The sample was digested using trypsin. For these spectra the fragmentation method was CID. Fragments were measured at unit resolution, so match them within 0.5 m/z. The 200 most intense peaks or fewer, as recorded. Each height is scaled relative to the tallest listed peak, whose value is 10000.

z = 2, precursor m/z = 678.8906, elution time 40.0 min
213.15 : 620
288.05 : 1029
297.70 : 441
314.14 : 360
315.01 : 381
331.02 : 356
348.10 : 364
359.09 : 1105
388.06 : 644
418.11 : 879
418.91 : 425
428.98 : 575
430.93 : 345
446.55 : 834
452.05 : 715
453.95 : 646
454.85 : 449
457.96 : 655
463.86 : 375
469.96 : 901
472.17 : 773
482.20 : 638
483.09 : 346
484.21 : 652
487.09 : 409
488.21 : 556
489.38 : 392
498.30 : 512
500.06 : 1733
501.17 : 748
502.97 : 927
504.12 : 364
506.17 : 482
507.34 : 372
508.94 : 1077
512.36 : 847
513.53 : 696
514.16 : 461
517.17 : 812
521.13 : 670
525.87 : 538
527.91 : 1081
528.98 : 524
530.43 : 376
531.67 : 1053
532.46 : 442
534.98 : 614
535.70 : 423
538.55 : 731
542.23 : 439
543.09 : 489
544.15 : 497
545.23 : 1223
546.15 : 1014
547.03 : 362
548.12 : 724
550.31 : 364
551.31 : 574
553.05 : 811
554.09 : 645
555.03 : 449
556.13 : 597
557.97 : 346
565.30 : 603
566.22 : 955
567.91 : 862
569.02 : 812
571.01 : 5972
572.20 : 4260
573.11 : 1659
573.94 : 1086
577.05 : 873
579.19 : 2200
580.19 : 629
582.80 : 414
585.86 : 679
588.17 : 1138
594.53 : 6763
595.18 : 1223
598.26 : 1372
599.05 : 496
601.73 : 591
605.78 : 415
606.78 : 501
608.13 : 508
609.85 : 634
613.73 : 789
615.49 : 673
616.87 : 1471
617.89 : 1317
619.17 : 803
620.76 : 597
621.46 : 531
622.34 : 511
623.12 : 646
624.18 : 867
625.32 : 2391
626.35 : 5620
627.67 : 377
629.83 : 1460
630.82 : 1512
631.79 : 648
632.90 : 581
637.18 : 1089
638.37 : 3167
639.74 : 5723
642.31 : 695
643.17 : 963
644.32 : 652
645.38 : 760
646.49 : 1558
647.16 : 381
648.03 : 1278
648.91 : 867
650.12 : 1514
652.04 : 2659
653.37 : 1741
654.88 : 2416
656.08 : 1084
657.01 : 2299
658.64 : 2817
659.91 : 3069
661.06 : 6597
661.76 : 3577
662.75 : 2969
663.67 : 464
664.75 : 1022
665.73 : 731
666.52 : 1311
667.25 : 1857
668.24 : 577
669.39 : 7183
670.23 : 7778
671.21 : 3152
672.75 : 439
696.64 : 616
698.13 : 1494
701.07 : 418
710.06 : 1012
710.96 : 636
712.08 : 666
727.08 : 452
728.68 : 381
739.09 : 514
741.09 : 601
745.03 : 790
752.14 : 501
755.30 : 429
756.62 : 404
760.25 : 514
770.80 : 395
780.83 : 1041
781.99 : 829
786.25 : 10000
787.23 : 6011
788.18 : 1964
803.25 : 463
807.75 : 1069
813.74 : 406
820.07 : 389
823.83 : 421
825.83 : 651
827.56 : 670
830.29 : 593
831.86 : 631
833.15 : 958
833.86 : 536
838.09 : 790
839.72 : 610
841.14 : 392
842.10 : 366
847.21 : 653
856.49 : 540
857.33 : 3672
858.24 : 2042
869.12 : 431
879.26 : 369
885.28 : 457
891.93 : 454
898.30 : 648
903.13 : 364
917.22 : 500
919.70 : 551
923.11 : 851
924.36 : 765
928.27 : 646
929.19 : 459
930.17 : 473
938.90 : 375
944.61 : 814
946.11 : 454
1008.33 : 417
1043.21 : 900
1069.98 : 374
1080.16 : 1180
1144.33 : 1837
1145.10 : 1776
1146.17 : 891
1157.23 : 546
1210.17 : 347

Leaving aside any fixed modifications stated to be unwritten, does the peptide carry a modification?
No modification to report.

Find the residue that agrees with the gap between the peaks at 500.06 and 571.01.
It works out to 70.95, which fits alanine (A) (residue mass 71.04).

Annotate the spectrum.
418.11 = y4, 517.17 = y5 +V, 786.25 = y8 +PAT, 857.33 = y9 +A, 1043.21 = y11 +DA, 1144.33 = y12 +T, 314.14 = b3 +IVT, 500.06 = b5 +DA, 571.01 = b6 +A, 553.05 = b6-18, 650.12 = b7-18, 669.39 = precursor-18^2, 501.17 = b5 M+1, 787.23 = y8 M+1, 858.24 = y9 M+1

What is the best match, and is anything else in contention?
IVTDAAPATVGTLK [90%]